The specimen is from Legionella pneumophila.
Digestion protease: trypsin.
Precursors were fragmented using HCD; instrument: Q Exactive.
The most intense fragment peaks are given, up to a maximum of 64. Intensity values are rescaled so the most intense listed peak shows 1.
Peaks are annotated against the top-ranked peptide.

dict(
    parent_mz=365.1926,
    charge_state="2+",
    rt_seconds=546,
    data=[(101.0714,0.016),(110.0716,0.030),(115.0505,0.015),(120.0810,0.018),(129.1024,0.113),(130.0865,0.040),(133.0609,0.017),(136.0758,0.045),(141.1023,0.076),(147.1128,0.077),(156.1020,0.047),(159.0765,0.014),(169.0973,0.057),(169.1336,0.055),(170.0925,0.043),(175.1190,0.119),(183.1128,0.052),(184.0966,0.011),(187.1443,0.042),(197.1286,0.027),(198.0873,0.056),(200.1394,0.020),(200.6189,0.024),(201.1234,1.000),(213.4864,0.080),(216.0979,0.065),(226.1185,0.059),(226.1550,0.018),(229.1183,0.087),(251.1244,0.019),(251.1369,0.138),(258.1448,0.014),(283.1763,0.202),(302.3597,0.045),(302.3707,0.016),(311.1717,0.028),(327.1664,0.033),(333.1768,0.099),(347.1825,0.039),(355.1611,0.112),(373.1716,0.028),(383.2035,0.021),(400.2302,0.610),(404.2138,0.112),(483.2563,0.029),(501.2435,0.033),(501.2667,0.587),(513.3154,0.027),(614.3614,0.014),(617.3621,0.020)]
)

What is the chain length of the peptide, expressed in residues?
The peptide has 7 residues.

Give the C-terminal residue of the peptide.
That is lysine (K).

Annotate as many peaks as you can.
ion	m/z
a2	201.12
y5	501.27
y5 2+	251.14
y1-H2O	129.10
int. PAGE	355.16
y4	404.21
y3	333.18
b2	229.12
y1	147.11
int. PA-CO	141.10
int. PAG	226.12
int. PA	169.10
y1-NH3	130.09
y5-H2O	483.26
y2-H2O	258.14

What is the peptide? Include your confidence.
- DIPAGEK: 0.99

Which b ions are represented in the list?
b2.

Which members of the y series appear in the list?
y1, y3, y4 and y5.

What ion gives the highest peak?
It is a2 at m/z 201.1234: the first 2 residues (DI), charge 1+, minus CO.

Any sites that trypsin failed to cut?
No.